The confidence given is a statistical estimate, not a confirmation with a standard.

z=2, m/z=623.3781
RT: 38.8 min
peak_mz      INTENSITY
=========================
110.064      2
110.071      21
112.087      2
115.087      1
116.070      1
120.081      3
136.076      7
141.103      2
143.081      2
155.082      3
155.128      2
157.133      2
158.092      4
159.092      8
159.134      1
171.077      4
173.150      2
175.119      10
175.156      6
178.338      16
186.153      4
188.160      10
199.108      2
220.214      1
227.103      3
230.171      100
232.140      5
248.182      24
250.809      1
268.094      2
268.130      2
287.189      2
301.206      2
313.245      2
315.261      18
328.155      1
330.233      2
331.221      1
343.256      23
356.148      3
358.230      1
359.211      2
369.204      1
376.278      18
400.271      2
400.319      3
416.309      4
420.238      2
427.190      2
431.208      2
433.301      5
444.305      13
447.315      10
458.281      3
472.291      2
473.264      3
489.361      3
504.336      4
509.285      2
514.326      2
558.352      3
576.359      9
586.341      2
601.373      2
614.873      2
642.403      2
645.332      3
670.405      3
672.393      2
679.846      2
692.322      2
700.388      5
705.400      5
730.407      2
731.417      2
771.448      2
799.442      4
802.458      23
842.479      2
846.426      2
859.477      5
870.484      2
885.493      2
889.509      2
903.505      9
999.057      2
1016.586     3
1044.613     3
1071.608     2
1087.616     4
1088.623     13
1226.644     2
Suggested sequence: (tmt)-ITPEEAK(tmt)
Confidence: near certain, 99%
Not ruled out: none
Molecular formula: C50[13C]8H98N10[15N]2O17 | Error: +2.8 ppm | Explained intensity: 50% | Backbone bonds with an ion: 6 of 6 | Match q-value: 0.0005
Explained peaks: 376.278 y1 +K(tmt) | 447.315 y2 +A | 576.359 y3 +E | 705.400 y4 +E | 802.458 y5 +P | 903.505 y6 +T | 343.256 b1 +(tmt)-I | 444.305 b2 +T | 670.405 b4 +PE | 799.442 b5 +E | 870.484 b6 +A | 558.352 y3-H2O | 885.493 y6-H2O | 315.261 a1 | 416.309 a2 | 642.403 a4 | 771.448 a5 | 614.873 parent-NH3++ | 328.155 int(TPE) | 356.148 int(PEE) | 230.171 tag ion

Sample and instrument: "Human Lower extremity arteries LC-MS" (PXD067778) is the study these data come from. Organism: Homo sapiens. The sample: material: lower extremity artery. Protein digestion was performed with trypsin. Spectra were acquired by HCD fragmentation; the instrument was TripleTOF 5600.